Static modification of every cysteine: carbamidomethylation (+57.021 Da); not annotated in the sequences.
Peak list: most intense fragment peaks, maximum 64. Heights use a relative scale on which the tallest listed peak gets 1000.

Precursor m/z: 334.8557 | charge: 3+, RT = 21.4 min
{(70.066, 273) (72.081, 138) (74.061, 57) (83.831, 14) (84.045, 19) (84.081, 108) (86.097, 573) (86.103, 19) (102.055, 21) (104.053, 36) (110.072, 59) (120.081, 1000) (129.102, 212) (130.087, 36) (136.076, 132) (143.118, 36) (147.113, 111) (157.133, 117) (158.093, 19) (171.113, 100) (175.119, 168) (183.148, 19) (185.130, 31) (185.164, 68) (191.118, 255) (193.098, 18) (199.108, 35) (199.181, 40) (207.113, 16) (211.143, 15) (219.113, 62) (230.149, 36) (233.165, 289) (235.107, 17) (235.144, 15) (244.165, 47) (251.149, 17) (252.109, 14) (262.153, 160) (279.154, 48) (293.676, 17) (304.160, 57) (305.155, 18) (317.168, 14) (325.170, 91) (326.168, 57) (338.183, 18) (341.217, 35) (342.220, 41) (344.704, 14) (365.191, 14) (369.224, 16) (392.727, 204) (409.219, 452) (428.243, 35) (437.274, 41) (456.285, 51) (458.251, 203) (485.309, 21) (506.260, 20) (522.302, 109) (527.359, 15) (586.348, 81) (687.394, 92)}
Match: FAPTKPWR (high)
Modifications: none | Explained intensity: 44% | Bond coverage: 6 of 7 | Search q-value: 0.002 | Species: Psylliodes chrysocephalus | Precursor neutral mass: 1001.545 Da
Peak identities: y1 175.119; y3 458.251; y4 586.348; y4^2 293.676; y5 687.394; y6^2 392.727; y6^3 262.153; y7^2 428.243; b2 219.113; y1-NH3 158.093; a2 191.118; imm. P 70.066; imm. T 74.061; imm. K-NH3 84.081; imm. F 120.081

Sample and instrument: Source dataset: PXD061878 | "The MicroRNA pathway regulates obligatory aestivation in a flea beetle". Sample organism: Psylliodes chrysocephalus. Conditions of this sample: material: whole body, adult females (pool of 4). Proteolysis was carried out with trypsin. Fragmentation: HCD; instrument: Q Exactive.